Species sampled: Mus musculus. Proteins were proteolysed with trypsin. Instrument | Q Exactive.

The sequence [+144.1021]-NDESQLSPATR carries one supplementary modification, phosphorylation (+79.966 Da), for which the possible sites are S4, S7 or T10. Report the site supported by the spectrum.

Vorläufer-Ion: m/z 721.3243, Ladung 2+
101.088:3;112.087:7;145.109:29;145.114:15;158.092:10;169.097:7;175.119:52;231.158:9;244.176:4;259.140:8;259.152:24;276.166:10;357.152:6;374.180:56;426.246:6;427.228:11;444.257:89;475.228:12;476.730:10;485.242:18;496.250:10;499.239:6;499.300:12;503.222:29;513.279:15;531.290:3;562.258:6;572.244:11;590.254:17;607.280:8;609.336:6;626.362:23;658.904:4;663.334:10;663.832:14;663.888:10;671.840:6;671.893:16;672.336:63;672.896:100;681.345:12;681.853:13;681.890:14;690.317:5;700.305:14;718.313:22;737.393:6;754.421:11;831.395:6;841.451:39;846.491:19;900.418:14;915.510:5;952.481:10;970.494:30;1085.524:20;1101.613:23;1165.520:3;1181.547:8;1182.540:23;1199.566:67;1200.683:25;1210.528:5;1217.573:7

Assigned site S7: [+144.1021]-NDESQLS[+79.9663]PATR. Ion evidence (b4+ at 590.254, b5+ at 718.313 and b6+ at 831.395) fits S7, not S4. Ion evidence (y2+ at 276.166 and y4+ at 444.257) fits S7, not T10.

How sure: 99%
Peak identities: 112.087 (R-NH3 immonium), 145.109 (cleaved tag), 158.092 (y1-NH3+), 169.097 (internal PA), 175.119 (y1+), 231.158 (a1+), 259.140 (y2-NH3+), 259.152 (b1+), 276.166 (y2+), 357.152 (b2-NH3+), 374.180 (b2+), 426.246 (y4-H2O+), 427.228 (y4-NH3+), 444.257 (y4+), 475.228 (a3+), 503.222 (b3+), 513.279 (y5-H3PO4+), 562.258 (a4+), 572.244 (b4-H2O+), 590.254 (b4+), 626.362 (y6-H3PO4+), 672.336 (prec-H3PO4++), 690.317 (a5+), 700.305 (b5-H2O+), 718.313 (b5+), 754.421 (y7-H3PO4+), 831.395 (b6+), 841.451 (y8-H3PO4+), 900.418 (b7-H3PO4+), 970.494 (y9-H3PO4+), 1085.524 (y10-H3PO4+)